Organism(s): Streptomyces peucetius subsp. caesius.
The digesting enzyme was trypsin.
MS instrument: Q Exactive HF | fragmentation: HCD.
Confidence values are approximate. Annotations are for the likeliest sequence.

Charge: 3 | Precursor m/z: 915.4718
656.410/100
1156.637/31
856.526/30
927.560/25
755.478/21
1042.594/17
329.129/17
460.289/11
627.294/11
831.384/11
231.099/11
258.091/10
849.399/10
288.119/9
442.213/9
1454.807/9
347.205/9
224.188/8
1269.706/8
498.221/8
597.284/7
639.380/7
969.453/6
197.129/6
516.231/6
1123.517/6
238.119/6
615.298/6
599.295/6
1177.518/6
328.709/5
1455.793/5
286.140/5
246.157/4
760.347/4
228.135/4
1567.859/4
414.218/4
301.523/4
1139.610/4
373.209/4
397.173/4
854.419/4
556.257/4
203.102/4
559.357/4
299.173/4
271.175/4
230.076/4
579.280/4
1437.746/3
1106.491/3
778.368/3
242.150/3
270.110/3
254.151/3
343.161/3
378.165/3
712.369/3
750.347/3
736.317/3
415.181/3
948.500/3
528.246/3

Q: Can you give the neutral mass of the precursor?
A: 2743.394 Da; that is (m/z − 1.00728) times 3.

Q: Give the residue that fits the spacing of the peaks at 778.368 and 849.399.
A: That is a gap of 71.031, so it matches alanine (A) (residue mass 71.037).

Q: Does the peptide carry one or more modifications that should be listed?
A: Yes, specifically carbamidomethylation on C10.

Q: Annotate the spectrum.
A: 246.16 [y2] | 347.21 [y3] | 460.29 [y4] | 559.36 [y5] | 656.41 [y6] | 328.71 [y6²⁺] | 755.48 [y7] | 856.53 [y8] | 927.56 [y9] | 1042.59 [y10] | 1156.64 [y11] | 1269.71 [y12] | 1454.81 [y15] | 1567.86 [y16] | 948.50 [y19²⁺] | 231.10 [b2] | 288.12 [b3] | 516.23 [b5] | 615.30 [b6] | 778.37 [b7] | 849.40 [b8] | 1106.49 [b10] | 1177.52 [b11] | 271.18 [y5-H2O²⁺] | 639.38 [y6-NH3] | 1139.61 [y11-NH3] | 270.11 [b3-H2O] | 498.22 [b5-H2O] | 597.28 [b6-H2O] | 760.35 [b7-H2O] | 831.38 [b8-H2O] | 203.10 [a2] | 197.13 [int(VP)] | 228.14 [int(LN)] | 230.08 [int(ND)] | 242.15 [int(ALG)] | 258.09 [int(PC(cam))] | 286.14 [int(GLD)] | 299.17 [int(ALN)] | 329.13 [int(APC(cam))] | 343.16 [int(LND)] | 378.17 [int(DVY)] | 415.18 [int(EGLD)] | 442.21 [int(PC(cam)AL)] | 556.26 [int(PC(cam)ALGG)]

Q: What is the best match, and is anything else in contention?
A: TEGLDVYAPC(cam)ALGGALNDATVPVLTAR
Conf.: 99%

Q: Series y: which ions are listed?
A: y2, y3, y4, y5, y6, y7, y8, y9, y10, y11, y12, y15, y16 and y19.

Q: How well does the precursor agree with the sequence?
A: Computed m/z 915.4690, giving +3.1 ppm error.

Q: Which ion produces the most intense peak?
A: Ion y6 is the peak at m/z 656.410: the last 6 residues (PVLTAR), charge 1+.

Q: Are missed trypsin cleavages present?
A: No.